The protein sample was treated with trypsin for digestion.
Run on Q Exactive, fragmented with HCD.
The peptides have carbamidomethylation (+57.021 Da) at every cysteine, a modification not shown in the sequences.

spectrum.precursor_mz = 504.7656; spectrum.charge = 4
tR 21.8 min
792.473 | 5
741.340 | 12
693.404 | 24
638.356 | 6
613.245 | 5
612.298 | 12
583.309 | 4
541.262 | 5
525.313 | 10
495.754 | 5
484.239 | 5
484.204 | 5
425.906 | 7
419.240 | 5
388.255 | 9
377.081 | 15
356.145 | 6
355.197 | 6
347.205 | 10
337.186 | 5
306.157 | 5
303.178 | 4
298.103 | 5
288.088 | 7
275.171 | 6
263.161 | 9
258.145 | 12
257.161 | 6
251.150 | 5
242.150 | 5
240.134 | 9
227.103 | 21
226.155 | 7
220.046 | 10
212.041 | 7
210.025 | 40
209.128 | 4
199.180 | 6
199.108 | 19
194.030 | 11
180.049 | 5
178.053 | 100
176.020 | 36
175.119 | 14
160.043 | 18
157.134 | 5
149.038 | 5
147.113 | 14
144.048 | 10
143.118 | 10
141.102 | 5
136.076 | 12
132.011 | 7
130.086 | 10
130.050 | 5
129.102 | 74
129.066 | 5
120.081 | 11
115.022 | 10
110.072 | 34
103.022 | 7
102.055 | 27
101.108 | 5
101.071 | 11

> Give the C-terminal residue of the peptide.
Lysine, written K.

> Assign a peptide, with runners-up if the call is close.
KPEEGAEPEKEVPAHLQK [99%]

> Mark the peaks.
101.071 (immonium Q); 101.108 (a_1); 102.055 (immonium E); 110.072 (immonium H); 129.102 (y_1-18); 130.086 (y_1-17); 147.113 (y_1); 209.128 (b_2-17); 226.155 (b_2); 257.161 (y_2-18); 258.145 (y_2-17); 263.161 (y_4^2+); 275.171 (y_2); 306.157 (internal-PAH); 337.186 (b_3-18); 347.205 (y_6^2+); 355.197 (b_3); 356.145 (internal-PEE); 388.255 (y_3); 419.240 (internal-PAHL); 425.906 (y_11^3+); 484.204 (internal-PEEGA); 484.239 (b_4); 525.313 (y_4); 541.262 (b_5); 583.309 (internal-PEKEV); 612.298 (b_6); 613.245 (internal-PEEGAE); 638.356 (y_11^2+); 693.404 (y_6); 741.340 (b_7); 792.473 (y_7)